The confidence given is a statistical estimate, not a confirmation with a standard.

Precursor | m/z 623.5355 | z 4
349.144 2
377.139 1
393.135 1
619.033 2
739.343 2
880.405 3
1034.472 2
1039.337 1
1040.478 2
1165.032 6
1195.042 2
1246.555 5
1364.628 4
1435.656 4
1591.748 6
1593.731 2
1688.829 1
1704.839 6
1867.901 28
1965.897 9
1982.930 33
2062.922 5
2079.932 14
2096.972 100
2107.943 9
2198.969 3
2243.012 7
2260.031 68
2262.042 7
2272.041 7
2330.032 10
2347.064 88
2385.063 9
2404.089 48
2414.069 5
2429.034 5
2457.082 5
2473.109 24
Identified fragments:
1364.628 → y11
1435.656 → y12
1591.748 → y13
1704.839 → y14
1867.901 → y15
1982.930 → y16
2096.972 → y17
2260.031 → y18
2347.064 → y19
2404.089 → y20
880.405 → y7-NH3
1965.897 → y16-NH3
2079.932 → y17-NH3
1040.478 → y17-NH3^2+
2243.012 → y18-NH3
2330.032 → y19-NH3
1165.032 → y19-H2O^2+
377.139 → b4-H2O
619.033 → p-H2O^4+
349.144 → int GYQ
393.135 → int YND
Peptide candidates:
1) SGSYNDYLRAAQMHSGYQRRM	0.99
Formula: C104H159N35O33S2
Calculated mass: 2490.1281 Da
Taxon: Homo sapiens
Order taken from the database: A11-M21

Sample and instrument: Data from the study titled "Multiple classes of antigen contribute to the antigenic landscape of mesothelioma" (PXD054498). This one is from Homo sapiens. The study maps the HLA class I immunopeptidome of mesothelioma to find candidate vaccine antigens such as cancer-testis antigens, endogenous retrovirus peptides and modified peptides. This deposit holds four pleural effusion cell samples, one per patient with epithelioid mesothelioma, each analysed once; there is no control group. Which protease was used? None; the peptides were measured undigested. Analysis was carried out on Bruker Daltonics timsTOF series.